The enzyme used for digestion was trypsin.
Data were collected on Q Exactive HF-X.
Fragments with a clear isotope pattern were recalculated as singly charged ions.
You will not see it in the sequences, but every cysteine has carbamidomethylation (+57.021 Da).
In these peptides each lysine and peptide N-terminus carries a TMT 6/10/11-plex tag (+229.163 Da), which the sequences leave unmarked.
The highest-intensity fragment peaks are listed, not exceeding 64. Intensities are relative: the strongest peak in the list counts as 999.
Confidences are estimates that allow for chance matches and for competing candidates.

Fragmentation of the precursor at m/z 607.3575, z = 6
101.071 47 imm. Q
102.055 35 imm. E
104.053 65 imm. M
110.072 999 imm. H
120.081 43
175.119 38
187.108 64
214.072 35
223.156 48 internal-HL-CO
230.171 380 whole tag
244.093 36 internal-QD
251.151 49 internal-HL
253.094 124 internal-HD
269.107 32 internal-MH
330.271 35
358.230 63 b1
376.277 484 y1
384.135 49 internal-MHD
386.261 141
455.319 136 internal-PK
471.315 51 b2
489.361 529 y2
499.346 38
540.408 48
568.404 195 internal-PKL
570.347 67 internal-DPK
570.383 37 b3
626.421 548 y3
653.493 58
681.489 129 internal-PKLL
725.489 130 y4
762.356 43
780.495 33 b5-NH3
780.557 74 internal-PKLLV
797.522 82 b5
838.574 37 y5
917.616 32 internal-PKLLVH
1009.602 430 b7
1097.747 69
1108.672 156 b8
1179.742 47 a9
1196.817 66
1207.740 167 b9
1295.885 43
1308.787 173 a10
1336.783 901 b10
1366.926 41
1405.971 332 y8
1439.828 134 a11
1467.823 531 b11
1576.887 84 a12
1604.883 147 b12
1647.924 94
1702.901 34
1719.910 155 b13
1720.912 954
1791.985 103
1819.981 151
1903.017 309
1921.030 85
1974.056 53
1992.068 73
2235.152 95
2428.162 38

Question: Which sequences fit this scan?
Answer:
#1 QLVARPDVVEMHDVTAQDPKLLVHLK 99%